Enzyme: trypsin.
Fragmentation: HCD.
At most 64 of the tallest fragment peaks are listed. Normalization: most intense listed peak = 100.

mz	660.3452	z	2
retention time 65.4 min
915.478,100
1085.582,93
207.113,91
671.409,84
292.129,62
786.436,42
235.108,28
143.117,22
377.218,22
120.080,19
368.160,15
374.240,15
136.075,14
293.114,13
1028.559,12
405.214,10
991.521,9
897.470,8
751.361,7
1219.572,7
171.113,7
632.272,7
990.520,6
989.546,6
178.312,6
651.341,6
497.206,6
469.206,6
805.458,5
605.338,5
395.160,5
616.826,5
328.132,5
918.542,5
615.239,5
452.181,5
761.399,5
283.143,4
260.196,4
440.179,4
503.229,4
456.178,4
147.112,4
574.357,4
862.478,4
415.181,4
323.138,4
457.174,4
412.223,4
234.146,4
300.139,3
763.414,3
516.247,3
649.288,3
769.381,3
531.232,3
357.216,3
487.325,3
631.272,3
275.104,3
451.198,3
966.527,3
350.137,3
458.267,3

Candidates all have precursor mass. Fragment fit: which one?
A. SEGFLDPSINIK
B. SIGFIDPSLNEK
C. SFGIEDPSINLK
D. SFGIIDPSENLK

It's C: SFGIEDPSINLK. Matched ions (b and y): 9 for A, 4 for B, 15 for C and 10 for D.

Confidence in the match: 99%
Peak annotations:
- 120.080: imm(F)
- 143.117: GI-CO internal
- 147.112: y1
- 171.113: GI internal
- 207.113: a2
- 235.108: b2
- 260.196: y2
- 292.129: b3
- 357.216: y3-NH3
- 374.240: y3
- 377.218: a4
- 405.214: b4
- 415.181: GIED internal
- 487.325: y4
- 516.247: b5-H2O
- 574.357: y5
- 616.826: y11++
- 631.272: b6-H2O
- 649.288: b6
- 651.341: precursor-H2O++
- 671.409: y6
- 786.436: y7
- 897.470: y8-H2O
- 915.478: y8
- 1028.559: y9
- 1085.582: y10